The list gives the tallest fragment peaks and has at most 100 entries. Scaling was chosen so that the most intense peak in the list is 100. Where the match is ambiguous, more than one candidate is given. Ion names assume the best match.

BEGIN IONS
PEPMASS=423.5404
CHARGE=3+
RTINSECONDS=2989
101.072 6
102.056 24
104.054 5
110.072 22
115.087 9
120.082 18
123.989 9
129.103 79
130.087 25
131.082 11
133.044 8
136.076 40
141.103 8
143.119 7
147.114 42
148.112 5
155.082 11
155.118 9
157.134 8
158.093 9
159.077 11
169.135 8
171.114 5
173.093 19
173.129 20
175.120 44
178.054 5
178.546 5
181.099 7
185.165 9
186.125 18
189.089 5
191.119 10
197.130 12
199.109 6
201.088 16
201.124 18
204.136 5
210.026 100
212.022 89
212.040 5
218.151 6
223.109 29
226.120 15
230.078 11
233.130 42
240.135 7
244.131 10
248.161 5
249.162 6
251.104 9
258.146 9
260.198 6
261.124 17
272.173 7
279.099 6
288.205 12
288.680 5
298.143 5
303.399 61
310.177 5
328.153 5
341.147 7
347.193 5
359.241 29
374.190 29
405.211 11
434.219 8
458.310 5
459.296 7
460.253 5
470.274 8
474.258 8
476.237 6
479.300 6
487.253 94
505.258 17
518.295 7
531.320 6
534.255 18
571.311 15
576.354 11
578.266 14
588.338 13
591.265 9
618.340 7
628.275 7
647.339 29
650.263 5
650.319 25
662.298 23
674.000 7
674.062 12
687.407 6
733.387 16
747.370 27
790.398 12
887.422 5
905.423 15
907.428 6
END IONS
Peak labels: {"y1-H2O": 129.103, "y1": 147.114, "imm(Y)": 136.076, "y1-NH3": 130.087, "imm(E)": 102.056, "y6": 662.298, "a2": 173.129, "b2": 201.124, "y8": 905.423, "y10++": 578.266, "y7": 790.398, "y2-H2O": 258.146, "y5": 591.265, "y4": 476.237, "y3": 347.193, "y8-H2O": 887.422}
Potential peptides:
1) LSYDKADEAEK: 99%
Explained intensity: 22%; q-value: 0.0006; Termini: one end was not made by the enzyme; Order not fixed by the main ion series: A9-E10

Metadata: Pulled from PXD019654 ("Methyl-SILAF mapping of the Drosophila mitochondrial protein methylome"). Sample origin: Drosophila melanogaster. Proteins were digested with trypsin. For these spectra the fragmentation method was HCD.